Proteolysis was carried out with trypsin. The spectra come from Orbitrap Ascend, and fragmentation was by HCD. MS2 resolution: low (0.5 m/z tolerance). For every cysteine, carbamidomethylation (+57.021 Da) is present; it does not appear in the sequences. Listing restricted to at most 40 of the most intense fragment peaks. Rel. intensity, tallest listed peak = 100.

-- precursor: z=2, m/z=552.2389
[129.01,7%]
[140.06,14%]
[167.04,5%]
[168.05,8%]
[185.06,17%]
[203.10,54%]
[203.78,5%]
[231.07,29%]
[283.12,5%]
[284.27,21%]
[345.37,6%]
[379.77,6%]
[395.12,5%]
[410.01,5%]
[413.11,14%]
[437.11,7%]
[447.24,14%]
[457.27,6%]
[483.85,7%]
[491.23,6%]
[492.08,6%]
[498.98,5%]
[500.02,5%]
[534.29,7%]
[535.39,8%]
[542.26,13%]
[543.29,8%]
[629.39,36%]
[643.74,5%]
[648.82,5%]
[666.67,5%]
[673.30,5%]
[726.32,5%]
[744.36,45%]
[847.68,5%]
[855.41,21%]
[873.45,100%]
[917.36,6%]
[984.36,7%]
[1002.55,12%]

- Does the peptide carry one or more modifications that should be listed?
  The answer is yes: a heavy SILAC label on R9.

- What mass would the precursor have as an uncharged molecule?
  1102.463 Da = 2 × (m/z − 1.00728).

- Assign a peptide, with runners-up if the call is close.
  TEEDSEEVR[+10.0083] - confident

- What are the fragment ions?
  185.06 = y1, 284.27 = y2, 413.11 = y3, 542.26 = y4, 629.39 = y5, 744.36 = y6, 873.45 = y7, 1002.55 = y8, 231.07 = b2, 167.04 = y1-H2O, 168.05 = y1-NH3, 395.12 = y3-H2O, 726.32 = y6-H2O, 855.41 = y7-H2O, 984.36 = y8-H2O, 457.27 = b4-H2O, 673.30 = b6-H2O, 203.10 = a2, 447.24 = a4, 534.29 = a5

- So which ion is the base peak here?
  The peak at m/z 873.45 is y7: the last 7 residues (EDSEEVR), charge 1+.

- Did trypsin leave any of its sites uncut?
  Missed cleavages: none.

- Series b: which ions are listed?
  b2.